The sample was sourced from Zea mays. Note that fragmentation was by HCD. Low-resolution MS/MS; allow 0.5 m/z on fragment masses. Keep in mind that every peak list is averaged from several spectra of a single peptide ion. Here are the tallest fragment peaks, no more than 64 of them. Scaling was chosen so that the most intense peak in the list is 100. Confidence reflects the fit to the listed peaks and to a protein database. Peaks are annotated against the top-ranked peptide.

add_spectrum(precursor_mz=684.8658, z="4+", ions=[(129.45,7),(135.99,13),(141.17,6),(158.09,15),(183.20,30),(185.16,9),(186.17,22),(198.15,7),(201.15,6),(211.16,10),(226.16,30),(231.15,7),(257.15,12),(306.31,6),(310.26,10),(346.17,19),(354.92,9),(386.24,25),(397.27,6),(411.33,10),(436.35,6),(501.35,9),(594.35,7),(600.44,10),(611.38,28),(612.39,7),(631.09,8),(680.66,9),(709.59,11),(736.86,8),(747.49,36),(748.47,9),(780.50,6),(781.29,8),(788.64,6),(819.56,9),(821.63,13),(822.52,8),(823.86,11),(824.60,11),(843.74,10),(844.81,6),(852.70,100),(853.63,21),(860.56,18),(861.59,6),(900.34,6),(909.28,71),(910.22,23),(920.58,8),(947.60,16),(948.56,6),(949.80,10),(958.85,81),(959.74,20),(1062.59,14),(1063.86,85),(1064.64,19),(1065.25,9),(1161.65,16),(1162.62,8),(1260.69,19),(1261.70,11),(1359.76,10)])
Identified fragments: 819.56 y6, 947.60 y7, 1062.59 y8, 1161.65 y9, 1260.69 y10, 631.09 y10 2+, 1359.76 y11, 736.86 y12 2+, 780.50 y13 2+, 823.86 y14 2+, 852.70 y15 2+, 909.28 y16 2+, 958.85 y17 2+, 1063.86 y19 2+, 709.59 y19 3+, 186.17 b2, 257.15 b3, 386.24 b4, 611.38 b6, 306.31 b6 2+, 354.92 b7 2+, 411.33 b8 2+, 920.58 b9, 788.64 b16 2+, 843.74 y15-H2O 2+, 949.80 y17-H2O 2+, 594.35 b6-NH3, 158.09 a2, 612.39 b6 isotope, 948.56 y7 isotope, 1162.62 y9 isotope, 1261.70 y10 isotope
Call: NAAEPQPIVLGSSLVVVDKEEEREK [99%]
Molecular formula: C118H198N32O42
Intensity explained: 62%
Residues the ladder does not order: N1-A2, P5-Q6, E20-K25